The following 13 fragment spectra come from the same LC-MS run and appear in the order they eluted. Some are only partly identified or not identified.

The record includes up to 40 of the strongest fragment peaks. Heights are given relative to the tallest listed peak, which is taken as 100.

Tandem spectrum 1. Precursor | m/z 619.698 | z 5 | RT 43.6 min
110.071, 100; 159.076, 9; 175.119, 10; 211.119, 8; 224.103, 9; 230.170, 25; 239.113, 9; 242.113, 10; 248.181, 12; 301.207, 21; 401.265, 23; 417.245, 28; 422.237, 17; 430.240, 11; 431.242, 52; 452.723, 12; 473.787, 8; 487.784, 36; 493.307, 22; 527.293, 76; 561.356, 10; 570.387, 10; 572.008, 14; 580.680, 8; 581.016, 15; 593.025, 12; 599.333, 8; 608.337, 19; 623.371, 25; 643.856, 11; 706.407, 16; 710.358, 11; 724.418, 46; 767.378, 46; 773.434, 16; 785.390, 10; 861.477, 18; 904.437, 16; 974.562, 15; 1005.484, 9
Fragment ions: 175.119 (y1+ +R), 430.240 (y4+ +PGT), 527.293 (y5+ +P), 301.207 (b1+ +(tmt)-A), 623.371 (b4+ +PPQ), 724.418 (b5+ +T), 861.477 (b6+ +H), 431.242 (b6++), 974.562 (b7+ +L), 487.784 (b7++), 608.337 (b10++ +PSG), 643.856 (b11++ +A), 710.358 (y8-H3PO4+), 767.378 (y9-H3PO4+), 904.437 (y10-H3PO4+), 452.723 (y10-H3PO4++), 1005.484 (y11-H3PO4+), 706.407 (b5-H2O+), 422.237 (b6-H2O++), 599.333 (b10-H2O++), 159.076 (int(AS)), 211.119 (int(TH-CO)), 224.103 (int(PSG-H2O)), 239.113 (int(TH)), 242.113 (int(PSG)), 110.071 (Imm-H), 230.170 (intact tag)
Best candidate: (tmt)-APPQTHLPSGASSGTGSASATHGGGS(ph)PPGTR (high, 90%)
Calculated monoisotopic mass: 3093.4468 Da
Taxon: Homo sapiens

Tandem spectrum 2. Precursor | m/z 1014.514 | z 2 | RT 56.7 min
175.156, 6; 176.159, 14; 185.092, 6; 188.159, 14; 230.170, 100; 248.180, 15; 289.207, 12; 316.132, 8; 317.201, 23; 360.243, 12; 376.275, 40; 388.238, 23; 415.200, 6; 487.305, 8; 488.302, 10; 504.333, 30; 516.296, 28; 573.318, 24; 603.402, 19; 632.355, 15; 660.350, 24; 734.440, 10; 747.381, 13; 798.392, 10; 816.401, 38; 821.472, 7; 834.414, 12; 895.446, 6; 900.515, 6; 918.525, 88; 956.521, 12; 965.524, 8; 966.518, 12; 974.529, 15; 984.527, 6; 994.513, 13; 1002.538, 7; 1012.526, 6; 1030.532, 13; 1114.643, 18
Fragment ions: 376.275 (y1+ +K(tmt)), 504.333 (y2+ +Q), 603.402 (y3+ +V), 734.440 (y4+ +M), 821.472 (y5+ +S), 918.525 (y6+ +P), 1114.643 (y8+ +PV), 317.201 (b1+ +(tmt)-S), 388.238 (b2+ +A), 516.296 (b3+ +Q), 573.318 (b4+ +G), 660.350 (b5+ +S), 747.381 (b6+ +S), 487.305 (y2-NH3+), 900.515 (y6-H2O+), 816.401 (b7-H3PO4+), 1012.526 (b9-H3PO4+), 289.207 (a1+), 360.243 (a2+), 488.302 (a3+), 632.355 (a5+), 965.524 (prec-H3PO4++), 185.092 (int(PS)), 316.132 (int(PSM)), 415.200 (int(VPSM)), 230.170 (intact tag)
Best candidate: (tmt)-SAQGSSS(ph)PVPSMVQK(tmt) (very high, 98%)
Calculated monoisotopic mass: 2027.0164 Da
Taxon: Homo sapiens

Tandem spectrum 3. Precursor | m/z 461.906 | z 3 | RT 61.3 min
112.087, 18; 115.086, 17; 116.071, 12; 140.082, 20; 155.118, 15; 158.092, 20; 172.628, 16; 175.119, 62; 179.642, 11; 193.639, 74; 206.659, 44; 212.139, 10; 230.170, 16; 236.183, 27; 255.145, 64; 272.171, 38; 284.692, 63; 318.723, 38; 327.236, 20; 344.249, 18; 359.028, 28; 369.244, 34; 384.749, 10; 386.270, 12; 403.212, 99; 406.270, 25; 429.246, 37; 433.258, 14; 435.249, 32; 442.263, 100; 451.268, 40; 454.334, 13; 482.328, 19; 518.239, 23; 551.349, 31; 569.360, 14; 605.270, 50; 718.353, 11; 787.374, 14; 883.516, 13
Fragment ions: 175.119 (y1+ +R), 272.171 (y2+ +P), 403.212 (y3+ +M), 518.239 (y4+ +D), 605.270 (y5+ +S), 718.353 (y6+ +L), 386.270 (b1+ +(tmt)-R), 193.639 (b1++), 158.092 (y1-NH3+), 255.145 (y2-NH3+), 787.374 (y7-H3PO4+), 482.328 (b2-NH3+), 284.692 (b3-H3PO4++), 384.749 (b5-H3PO4++), 883.516 (b6-H3PO4+), 442.263 (b6-H3PO4++), 429.246 (prec-H3PO4+++), 112.087 (Imm-R-NH3), 230.170 (intact tag)
Best candidate: (tmt)-RIS(ph)LSDMPR (very high, 99%)
Calculated monoisotopic mass: 1382.6944 Da
Taxon: Homo sapiens

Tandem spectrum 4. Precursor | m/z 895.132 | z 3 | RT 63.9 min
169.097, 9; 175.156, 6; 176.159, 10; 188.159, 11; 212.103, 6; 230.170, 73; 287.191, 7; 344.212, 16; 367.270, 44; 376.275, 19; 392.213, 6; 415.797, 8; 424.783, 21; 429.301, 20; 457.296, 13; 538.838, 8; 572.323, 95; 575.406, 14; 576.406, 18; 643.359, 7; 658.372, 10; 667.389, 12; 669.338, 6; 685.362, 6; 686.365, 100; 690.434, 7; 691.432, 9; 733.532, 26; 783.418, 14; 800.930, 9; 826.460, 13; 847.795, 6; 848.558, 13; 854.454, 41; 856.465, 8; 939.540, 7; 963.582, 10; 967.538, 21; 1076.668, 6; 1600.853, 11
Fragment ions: 376.275 (y1+ +K(tmt)), 733.532 (y2+ +K(tmt)), 367.270 (y2++), 848.558 (y3+ +D), 424.783 (y3++), 963.582 (y4+ +D), 1076.668 (y5+ +L), 538.838 (y5++), 667.389 (y7++ +QE), 287.191 (b1+ +(tmt)-G), 344.212 (b2+ +G), 457.296 (b3+ +I), 572.323 (b4+ +D), 686.365 (b5+ +N), 783.418 (b6+ +P), 854.454 (b7+ +A), 967.538 (b8+ +I), 669.338 (b5-NH3+), 429.301 (a3+), 658.372 (a5+), 826.460 (a7+), 939.540 (a8+), 169.097 (int(PA)), 212.103 (int(NP)), 230.170 (intact tag)
Best candidate: (tmt)-GGIDNPAITS(ph)DQELDDK(tmt)K(tmt) (low, 60%) / (tmt)-GGIDNPAIT(ph)SDQELDDK(tmt)K(tmt) (low, 40%)
The fragments leave the site open.
Taxon: Homo sapiens

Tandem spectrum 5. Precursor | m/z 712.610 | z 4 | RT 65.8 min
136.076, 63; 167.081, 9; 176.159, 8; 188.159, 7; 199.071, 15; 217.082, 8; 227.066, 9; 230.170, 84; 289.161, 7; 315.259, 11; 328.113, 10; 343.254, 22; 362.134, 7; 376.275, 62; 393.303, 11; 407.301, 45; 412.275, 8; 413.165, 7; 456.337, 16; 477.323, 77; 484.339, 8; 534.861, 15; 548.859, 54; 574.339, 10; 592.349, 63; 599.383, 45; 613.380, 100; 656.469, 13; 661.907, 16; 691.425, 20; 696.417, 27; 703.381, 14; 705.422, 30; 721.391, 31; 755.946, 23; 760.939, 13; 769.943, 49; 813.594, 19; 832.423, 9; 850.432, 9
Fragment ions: 376.275 (y1+ +K(tmt)), 477.323 (y2+ +T), 592.349 (y3+ +D), 721.391 (y4+ +E), 850.432 (y5+ +E), 343.254 (b1+ +(tmt)-L), 456.337 (b2+ +L), 813.594 (b3+ +K(tmt)), 407.301 (b3++), 484.339 (b5++ +PG), 548.859 (b6++ +E), 613.380 (b7++ +E), 661.907 (b8++ +P), 574.339 (y3-H2O+), 703.381 (y4-H2O+), 832.423 (y5-H2O+), 696.417 (b9-H3PO4++), 760.939 (b10-H3PO4++), 315.259 (a1+), 199.071 (int(TD-H2O)), 217.082 (int(TD)), 413.165 (int(PGEE)), 136.076 (Imm-Y), 230.170 (intact tag)
Best candidate: (tmt)-LLK(tmt)PGEEPS(ph)EYTDEEDTK(tmt) (low, 40%) / (tmt)-LLK(tmt)PGEEPSEYT(ph)DEEDTK(tmt) (very low, 35%) / (tmt)-LLK(tmt)PGEEPSEY(ph)TDEEDTK(tmt) (very low, 25%)
The fragments leave the site open.
Taxon: Homo sapiens

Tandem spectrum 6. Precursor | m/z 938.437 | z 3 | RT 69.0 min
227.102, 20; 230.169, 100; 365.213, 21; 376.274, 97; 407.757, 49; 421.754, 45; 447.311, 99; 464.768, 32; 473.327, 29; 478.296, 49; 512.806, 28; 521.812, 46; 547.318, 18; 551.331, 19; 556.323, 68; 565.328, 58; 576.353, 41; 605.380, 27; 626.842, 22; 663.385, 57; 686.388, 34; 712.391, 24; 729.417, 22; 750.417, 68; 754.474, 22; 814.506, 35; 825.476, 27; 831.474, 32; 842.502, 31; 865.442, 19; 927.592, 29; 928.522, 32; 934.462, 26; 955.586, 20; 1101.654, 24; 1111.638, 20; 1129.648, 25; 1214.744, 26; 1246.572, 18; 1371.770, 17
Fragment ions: 376.274 (y1+ +K(tmt)), 447.311 (y2+ +A), 576.353 (y3+ +E), 663.385 (y4+ +S), 750.417 (y5+ +S), 865.442 (y6+ +D), 729.417 (b5+), 365.213 (b5++), 842.502 (b6+ +L), 421.754 (b6++), 955.586 (b7+ +L), 478.296 (b7++), 521.812 (b8++ +S), 1129.648 (b9+ +S), 565.328 (b9++), 1371.770 (b11+ +IE), 686.388 (b11++), 934.462 (y7-H3PO4+), 712.391 (b5-NH3+), 825.476 (b6-NH3+), 512.806 (b8-H2O++), 1111.638 (b9-H2O+), 556.323 (b9-H2O++), 814.506 (a6+), 927.592 (a7+), 1101.654 (a9+), 230.169 (intact tag)
Best candidate: (tmt)-RASQGLLSSIENS(ph)ES(ph)DSSEAK(tmt) (very high, 99%)
Calculated monoisotopic mass: 2812.2935 Da
Taxon: Homo sapiens

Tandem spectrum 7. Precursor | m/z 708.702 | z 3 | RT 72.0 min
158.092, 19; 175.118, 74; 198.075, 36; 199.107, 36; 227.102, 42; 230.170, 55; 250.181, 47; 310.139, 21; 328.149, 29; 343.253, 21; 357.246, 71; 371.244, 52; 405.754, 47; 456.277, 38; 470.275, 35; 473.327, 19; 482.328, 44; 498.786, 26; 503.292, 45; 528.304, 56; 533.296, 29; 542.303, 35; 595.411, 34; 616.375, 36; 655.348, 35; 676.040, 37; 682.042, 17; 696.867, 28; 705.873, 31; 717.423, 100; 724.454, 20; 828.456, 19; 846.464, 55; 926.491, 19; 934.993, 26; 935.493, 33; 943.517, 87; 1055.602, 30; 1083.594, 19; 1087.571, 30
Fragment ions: 175.118 (y1+ +R), 503.292 (y4+ +TNL), 616.375 (y5+ +L), 717.423 (y6+ +T), 846.464 (y7+ +E), 943.517 (y8+ +P), 1087.571 (y10+ +GS), 343.253 (b1+ +(tmt)-L), 250.181 (b2++ +R), 371.244 (b4++ +LE), 158.092 (y1-NH3+), 828.456 (y7-H2O+), 926.491 (y8-NH3+), 482.328 (b2-NH3+), 595.411 (b3-NH3+), 724.454 (b4-NH3+), 405.754 (b5-H3PO4++), 470.275 (b6-H3PO4++), 498.786 (b7-H3PO4++), 1083.594 (b8-H3PO4+), 542.303 (b8-H3PO4++), 655.348 (b10-H3PO4++), 705.873 (b11-H3PO4++), 676.040 (prec-H3PO4+++), 199.107 (int(PE-CO)), 227.102 (int(PE)), 310.139 (int(PET-H2O)), 328.149 (int(PET)), 230.170 (intact tag)
Best candidate: (tmt)-LRLES(ph)EGSPETLTNLR (very high, 99%)
Calculated monoisotopic mass: 2123.0827 Da
Taxon: Homo sapiens

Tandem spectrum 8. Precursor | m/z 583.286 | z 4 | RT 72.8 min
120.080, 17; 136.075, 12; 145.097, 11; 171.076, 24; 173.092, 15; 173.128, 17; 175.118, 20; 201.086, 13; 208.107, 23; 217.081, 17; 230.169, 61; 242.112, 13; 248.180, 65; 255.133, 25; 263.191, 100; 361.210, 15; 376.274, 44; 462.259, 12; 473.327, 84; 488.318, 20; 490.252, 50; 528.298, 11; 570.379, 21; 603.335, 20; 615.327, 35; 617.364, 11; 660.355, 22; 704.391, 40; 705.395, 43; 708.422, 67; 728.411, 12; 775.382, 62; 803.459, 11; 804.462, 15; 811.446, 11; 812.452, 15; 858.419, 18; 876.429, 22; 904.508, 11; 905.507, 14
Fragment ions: 376.274 (y1+ +K(tmt)), 473.327 (y2+ +P), 570.379 (y3+ +P), 361.210 (b1+ +(tmt)-M), 490.252 (b2+ +E), 603.335 (b3+ +I), 660.355 (b4+ +G), 775.382 (b5+ +D), 876.429 (b6+ +T), 858.419 (b6-H2O+), 462.259 (a2+), 230.169 (intact tag)
Best candidate: (tmt)-MEIGDTLSTAEESS(ph)PPK(tmt) (low, 55%) / (tmt)-MEIGDTLSTAEES(ph)SPPK(tmt) (very low, 20%) / (tmt)-MEIGDTLS(ph)TAEESSPPK(tmt) (very low, 10%) / (tmt)-MEIGDTLST(ph)AEESSPPK(tmt) (very low, 5%)
The fragments leave the site open.
Taxon: Homo sapiens

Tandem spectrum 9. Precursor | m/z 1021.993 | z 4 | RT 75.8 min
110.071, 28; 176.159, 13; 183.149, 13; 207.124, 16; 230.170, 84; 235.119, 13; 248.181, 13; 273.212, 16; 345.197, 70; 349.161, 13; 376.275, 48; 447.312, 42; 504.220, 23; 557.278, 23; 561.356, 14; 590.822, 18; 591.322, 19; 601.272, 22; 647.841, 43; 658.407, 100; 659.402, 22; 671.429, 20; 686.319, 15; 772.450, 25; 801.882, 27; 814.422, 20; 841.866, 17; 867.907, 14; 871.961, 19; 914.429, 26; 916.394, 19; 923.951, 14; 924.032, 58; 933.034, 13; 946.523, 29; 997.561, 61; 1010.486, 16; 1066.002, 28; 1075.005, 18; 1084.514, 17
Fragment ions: 376.275 (y1+ +K(tmt)), 447.312 (y2+ +A), 561.356 (y3+ +N), 658.407 (y4+ +P), 772.450 (y5+ +N), 997.561 (y7+ +PQ), 345.197 (b1+ +(tmt)-D), 557.278 (b3+ +PD), 686.319 (b4+ +E), 914.429 (b6+ +LD), 916.394 (b13++), 814.422 (y14-NH3++), 801.882 (b12-H3PO4++), 841.866 (b12-H2O++), 923.951 (b14-H3PO4++), 1075.005 (b17-H3PO4++), 207.124 (int(PH-CO)), 235.119 (int(PH)), 504.220 (int(PPHGD)), 601.272 (int(PPPHGD)), 110.071 (Imm-H), 230.170 (intact tag)
Best candidate: (tmt)-DPDELDRSFTS(ph)QMLSSQPPPHGDLGAPQNPNAK(tmt) (very low, 35%) / (tmt)-DPDELDRS(ph)FTSQMLSSQPPPHGDLGAPQNPNAK(tmt) (very low, 30%) / (tmt)-DPDELDRSFT(ph)SQMLSSQPPPHGDLGAPQNPNAK(tmt) (very low, 25%)
The fragments leave the site open.
Taxon: Homo sapiens

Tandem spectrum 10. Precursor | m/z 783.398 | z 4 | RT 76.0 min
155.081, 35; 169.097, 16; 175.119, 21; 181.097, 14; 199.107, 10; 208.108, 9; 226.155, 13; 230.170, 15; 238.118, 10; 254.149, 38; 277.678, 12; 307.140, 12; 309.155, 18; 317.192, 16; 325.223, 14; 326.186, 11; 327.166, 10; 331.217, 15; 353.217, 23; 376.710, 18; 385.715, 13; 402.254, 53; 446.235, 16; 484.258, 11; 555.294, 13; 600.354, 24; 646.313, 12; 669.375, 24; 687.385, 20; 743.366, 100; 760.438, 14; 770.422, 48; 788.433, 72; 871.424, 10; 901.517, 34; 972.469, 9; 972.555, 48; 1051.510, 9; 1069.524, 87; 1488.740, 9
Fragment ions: 175.119 (y1+ +R), 317.192 (y3+ +AA), 446.235 (y4+ +E), 646.313 (y6+ +AE), 743.366 (y7+ +P), 871.424 (y8+ +Q), 972.469 (y9+ +T), 1069.524 (y10+ +P), 331.217 (b1+ +(tmt)-T), 402.254 (b2+ +A), 600.354 (b4+ +PT), 687.385 (b5+ +S), 788.433 (b6+ +T), 901.517 (b7+ +I), 972.555 (b8+ +A), 1051.510 (y10-H2O+), 669.375 (b5-H2O+), 770.422 (b6-H2O+), 760.438 (a6+), 155.081 (int(PG)), 169.097 (int(AP)), 181.097 (int(PT-H2O)), 199.107 (int(PT)), 254.149 (int(PGV)), 309.155 (int(PTQ-H2O)), 327.166 (int(PTQ)), 353.217 (int(PGVV)), 484.258 (int(PGVVM)), 555.294 (int(PGVVMA)), 230.170 (intact tag)
Best candidate: (tmt)-TAPTSTIAPGVVMASS(ph)PALPTQPAEEAAR (moderate, 80%) / (tmt)-TAPTSTIAPGVVMAS(ph)SPALPTQPAEEAAR (very low, 20%)
The fragments leave the site open.
Taxon: Homo sapiens

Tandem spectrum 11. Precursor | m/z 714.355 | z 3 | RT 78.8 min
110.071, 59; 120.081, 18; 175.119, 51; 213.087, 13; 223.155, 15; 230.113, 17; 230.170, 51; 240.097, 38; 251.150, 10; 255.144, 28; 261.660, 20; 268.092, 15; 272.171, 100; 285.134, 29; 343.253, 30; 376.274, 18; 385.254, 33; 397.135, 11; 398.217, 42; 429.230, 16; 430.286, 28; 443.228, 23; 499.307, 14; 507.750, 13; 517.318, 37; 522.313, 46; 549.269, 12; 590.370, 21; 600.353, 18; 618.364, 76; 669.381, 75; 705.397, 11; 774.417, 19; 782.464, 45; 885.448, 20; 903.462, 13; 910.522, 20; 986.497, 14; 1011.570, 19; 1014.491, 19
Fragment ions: 175.119 (y1+ +R), 272.171 (y2+ +P), 385.254 (y3+ +I), 522.313 (y4+ +H), 261.660 (y4++), 669.381 (y5+ +F), 782.464 (y6+ +L), 910.522 (y7+ +Q), 1011.570 (y8+ +T), 343.253 (b1+ +(tmt)-L), 430.286 (b2+ +S), 517.318 (b3+ +S), 618.364 (b4+ +T), 705.397 (b5+ +S), 255.144 (y2-NH3+), 499.307 (b3-H2O+), 600.353 (b4-H2O+), 774.417 (b6-H3PO4+), 903.462 (b7-H3PO4+), 590.370 (a4+), 223.155 (int(HI-CO)), 230.113 (int(TQ)), 251.150 (int(HI)), 285.134 (int(FH)), 398.217 (int(LFH)), 110.071 (Imm-H), 120.081 (Imm-F), 230.170 (intact tag)
Best candidate: (tmt)-LSSTSS(ph)EETQLFHIPR (high, 95%)
Calculated monoisotopic mass: 2140.0405 Da
Taxon: Homo sapiens

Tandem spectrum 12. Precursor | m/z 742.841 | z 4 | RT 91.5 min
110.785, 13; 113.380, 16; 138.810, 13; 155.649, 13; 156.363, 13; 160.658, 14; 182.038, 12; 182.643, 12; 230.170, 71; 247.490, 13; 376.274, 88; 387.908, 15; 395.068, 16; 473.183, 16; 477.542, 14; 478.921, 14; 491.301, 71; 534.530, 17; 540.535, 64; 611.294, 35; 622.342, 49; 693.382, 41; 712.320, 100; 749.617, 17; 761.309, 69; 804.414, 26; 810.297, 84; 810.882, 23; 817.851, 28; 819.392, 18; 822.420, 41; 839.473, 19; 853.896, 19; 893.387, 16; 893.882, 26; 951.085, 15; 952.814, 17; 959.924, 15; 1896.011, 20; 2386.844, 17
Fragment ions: 376.274 (y1+ +K(tmt)), 491.301 (y2+ +D), 622.342 (y3+ +M), 693.382 (y4+ +A), 822.420 (y5+ +E), 839.473 (b6+), 473.183 (b10+++), 810.297 (b12++ +SD), 540.535 (b12+++), 804.414 (y5-H2O+), 761.309 (b12-H3PO4++), 817.851 (b13-H3PO4++), 230.170 (intact tag)
Best candidate: (tmt)-ASSARHS(ph)S(ph)EDSDITSLIEAMDK(tmt) (very low, 25%) / (tmt)-ASSARHSS(ph)EDS(ph)DITSLIEAMDK(tmt) (very low, 20%) / (tmt)-ASSARHS(ph)SEDS(ph)DITSLIEAMDK(tmt) (very low, 15%) / (tmt)-AS(ph)SARHS(ph)SEDSDITSLIEAMDK(tmt) (very low, 5%) / none of these (very low, 35%)
The fragments leave the site open.

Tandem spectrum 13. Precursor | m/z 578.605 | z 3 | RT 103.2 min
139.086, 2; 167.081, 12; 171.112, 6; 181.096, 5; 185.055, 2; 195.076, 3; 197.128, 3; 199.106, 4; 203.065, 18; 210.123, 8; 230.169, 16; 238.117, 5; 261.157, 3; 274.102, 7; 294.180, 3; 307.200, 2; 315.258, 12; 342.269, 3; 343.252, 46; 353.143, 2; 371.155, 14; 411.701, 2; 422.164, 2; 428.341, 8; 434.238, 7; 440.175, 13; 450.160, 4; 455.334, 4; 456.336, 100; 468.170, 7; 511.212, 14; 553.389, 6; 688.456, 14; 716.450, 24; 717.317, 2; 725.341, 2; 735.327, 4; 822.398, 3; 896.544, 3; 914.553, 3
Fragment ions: 343.252 (b1+ +(tmt)-L), 456.336 (b2+ +L), 553.389 (b3+ +P), 716.450 (b4+ +Y), 914.553 (b6+ +PT), 203.065 (y2-H3PO4+), 274.102 (y3-H3PO4+), 371.155 (y4-H3PO4+), 896.544 (b6-H2O+), 315.258 (a1+), 428.341 (a2+), 688.456 (a4+), 171.112 (int(PT-CO)), 181.096 (int(PT-H2O)), 199.106 (int(PT)), 230.169 (intact tag)
Best candidate: (tmt)-LLPYPTLAS(ph)PAS(ph)D (high, 95%)
Calculated monoisotopic mass: 1732.7929 Da
Taxon: Homo sapiens

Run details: The biological source of the sample is Homo sapiens. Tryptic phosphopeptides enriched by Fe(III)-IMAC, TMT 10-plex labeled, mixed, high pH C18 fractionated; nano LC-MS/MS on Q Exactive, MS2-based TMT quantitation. Recorded for this sample: material: biliary tract cancer cells; strain: KKU-213; time: 30 min; extract: Fe(III)-IMAC phosphopeptide enrichment. The digesting enzyme was trypsin. What were the spectra measured on? Q Exactive.